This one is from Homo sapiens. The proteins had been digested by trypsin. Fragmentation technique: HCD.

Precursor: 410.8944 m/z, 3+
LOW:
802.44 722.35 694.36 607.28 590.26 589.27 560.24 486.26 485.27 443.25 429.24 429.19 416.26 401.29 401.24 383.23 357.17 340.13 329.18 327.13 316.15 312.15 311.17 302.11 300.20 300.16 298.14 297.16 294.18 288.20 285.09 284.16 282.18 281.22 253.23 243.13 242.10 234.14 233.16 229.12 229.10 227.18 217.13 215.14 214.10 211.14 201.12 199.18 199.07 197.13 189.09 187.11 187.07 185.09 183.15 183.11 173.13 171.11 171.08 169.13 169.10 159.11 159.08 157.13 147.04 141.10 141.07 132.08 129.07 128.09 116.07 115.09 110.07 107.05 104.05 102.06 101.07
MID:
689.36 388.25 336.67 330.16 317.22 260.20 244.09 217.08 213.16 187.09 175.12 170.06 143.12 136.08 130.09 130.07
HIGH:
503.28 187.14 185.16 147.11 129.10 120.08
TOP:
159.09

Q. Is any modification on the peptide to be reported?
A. None.

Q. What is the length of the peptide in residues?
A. Residues: 11.

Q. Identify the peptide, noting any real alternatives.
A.
1) LVSELWDAGIK (99%)

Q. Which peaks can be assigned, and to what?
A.
159.09	immonium W
147.11	y1
185.16	a2
503.28	y5
129.10	y1-H2O
130.09	y1-NH3
388.25	y4
213.16	b2
217.08	internal SE
244.09	internal DAG
330.16	internal SEL
317.22	y3
689.36	y6
143.12	internal GI-CO
336.67	y6-NH3++
260.20	y2
282.18	b3-H2O
102.06	immonium E
189.09	internal SE-CO
187.07	internal DA
215.14	internal EL-CO
101.07	internal AG-CO
298.14	internal VSE-H2O
187.11	internal VS
243.13	internal EL
159.08	internal DA-CO
159.11	y3++
312.15	internal SEL-H2O
199.07	internal SE-H2O
316.15	internal VSE
171.11	internal GI
302.11	internal WD
169.10	internal VS-H2O
357.17	internal DAGI
129.07	internal AG
486.26	y5-NH3
485.27	y5-H2O

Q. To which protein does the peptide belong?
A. Histidine--tRNA ligase, cytoplasmic (HARS1, P12081), residues 427 to 437.

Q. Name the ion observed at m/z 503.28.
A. The peak at m/z 503.28 comes from y5, that is, the last 5 residues (DAGIK), charge 1+.

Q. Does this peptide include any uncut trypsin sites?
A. Count: 0.

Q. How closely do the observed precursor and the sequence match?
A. The m/z calculates to 410.8958, so the error is -3.4 ppm.